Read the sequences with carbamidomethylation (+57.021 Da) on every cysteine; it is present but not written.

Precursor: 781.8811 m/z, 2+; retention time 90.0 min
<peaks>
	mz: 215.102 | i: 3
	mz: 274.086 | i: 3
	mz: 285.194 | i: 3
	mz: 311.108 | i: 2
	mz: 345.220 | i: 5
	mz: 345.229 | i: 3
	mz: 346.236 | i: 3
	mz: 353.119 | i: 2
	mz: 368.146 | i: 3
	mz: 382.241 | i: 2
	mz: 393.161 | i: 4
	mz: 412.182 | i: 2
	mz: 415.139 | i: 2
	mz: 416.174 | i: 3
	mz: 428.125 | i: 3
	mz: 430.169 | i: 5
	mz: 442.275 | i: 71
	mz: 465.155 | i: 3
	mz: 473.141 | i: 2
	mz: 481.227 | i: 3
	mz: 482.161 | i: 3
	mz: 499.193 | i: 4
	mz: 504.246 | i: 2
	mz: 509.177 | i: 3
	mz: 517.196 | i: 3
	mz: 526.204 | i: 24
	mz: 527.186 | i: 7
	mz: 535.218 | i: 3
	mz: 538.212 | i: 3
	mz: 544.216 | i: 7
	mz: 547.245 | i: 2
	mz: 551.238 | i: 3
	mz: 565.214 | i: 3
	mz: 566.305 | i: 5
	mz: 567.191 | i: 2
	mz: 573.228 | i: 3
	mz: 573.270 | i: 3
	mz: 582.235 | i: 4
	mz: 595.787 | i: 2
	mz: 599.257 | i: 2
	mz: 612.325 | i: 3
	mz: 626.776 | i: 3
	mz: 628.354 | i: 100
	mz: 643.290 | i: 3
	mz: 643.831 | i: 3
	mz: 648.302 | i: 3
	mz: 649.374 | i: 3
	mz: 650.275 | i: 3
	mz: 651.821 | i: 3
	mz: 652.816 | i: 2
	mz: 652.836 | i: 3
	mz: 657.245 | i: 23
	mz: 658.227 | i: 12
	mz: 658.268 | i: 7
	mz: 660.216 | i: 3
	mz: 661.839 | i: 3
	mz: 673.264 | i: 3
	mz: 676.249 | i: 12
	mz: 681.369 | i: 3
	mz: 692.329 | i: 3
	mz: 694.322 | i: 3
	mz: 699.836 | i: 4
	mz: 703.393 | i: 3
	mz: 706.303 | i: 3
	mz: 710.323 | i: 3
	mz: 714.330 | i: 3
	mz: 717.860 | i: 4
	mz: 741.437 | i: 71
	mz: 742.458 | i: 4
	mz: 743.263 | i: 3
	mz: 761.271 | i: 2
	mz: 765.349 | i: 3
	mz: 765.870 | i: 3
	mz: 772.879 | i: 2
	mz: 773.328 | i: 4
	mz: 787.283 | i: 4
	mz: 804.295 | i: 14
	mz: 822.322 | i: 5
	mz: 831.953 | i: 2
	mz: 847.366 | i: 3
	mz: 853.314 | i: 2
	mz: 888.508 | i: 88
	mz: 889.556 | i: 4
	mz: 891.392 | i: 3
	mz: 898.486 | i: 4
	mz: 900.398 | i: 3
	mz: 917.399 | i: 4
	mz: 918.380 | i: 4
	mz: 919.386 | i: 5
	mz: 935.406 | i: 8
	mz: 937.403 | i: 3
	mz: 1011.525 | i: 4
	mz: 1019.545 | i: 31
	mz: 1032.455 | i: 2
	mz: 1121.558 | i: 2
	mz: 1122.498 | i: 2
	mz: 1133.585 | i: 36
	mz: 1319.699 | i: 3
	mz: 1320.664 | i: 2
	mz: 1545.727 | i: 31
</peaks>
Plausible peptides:
- ENWNMFLWPAVR | 0.99
Calculated monoisotopic mass: 1561.7500 Da
Intensity explained: 64%
Bond coverage: 7 of 11
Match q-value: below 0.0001
Precursor neutral mass: 1561.748 Da
Peak identities:
345.229  y3
442.275  y4
628.354  y5
741.437  y6
888.508  y7
1019.545  y8
1133.585  y9
430.169  b3
544.216  b4
822.322  b6
935.406  b7
651.821  y10-NH3 2+
526.204  b4-H2O
527.186  b4-NH3
657.245  b5-H2O
658.227  b5-NH3
917.399  b7-H2O
918.380  b7-NH3
772.879  precursor-H2O 2+
393.161  int(NMF)

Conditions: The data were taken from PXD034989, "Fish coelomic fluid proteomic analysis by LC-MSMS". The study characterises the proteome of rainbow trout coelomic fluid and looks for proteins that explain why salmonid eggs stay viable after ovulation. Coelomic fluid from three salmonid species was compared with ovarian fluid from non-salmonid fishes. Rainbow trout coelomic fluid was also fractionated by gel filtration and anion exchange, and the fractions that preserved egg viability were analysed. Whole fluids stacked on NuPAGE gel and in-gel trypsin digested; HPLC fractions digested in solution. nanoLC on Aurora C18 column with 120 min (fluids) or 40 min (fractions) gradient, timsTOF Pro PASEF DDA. The protein sample was treated with trypsin for digestion. Source instrument: timsTOF Pro.